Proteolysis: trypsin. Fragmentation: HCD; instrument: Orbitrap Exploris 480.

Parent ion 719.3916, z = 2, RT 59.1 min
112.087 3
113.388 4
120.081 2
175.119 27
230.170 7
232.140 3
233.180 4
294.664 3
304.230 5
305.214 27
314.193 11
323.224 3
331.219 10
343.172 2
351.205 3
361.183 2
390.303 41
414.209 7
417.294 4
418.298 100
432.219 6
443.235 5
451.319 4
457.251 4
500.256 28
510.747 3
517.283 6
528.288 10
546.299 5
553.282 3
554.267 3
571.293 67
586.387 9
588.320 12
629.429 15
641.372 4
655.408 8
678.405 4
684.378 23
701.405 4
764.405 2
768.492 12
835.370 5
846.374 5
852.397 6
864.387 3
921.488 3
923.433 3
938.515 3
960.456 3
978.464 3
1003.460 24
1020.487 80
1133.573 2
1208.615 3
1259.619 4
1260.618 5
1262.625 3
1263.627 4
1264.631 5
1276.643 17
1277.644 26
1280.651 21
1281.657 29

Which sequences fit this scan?
[TMTpro]-IPAC[Trioxidation]IAGERR
Certainty: 0.90

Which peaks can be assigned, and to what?
112.087 R-17 immonium, 175.119 y1, 294.664 y5^2+, 305.214 cleaved tag, 314.193 y2-17, 331.219 y2, 343.172 internal GER, 351.205 y6^2+, 390.303 a1, 414.209 internal AGER, 418.298 b1, 443.235 y3-17, 500.256 y4-17, 510.747 y9^2+, 517.283 y4, 571.293 y5-17, 586.387 b3, 588.320 y5, 684.378 y6-17, 701.405 y6, 835.370 y7-17, 852.397 y7, 923.433 y8, 1003.460 y9-17, 1020.487 y9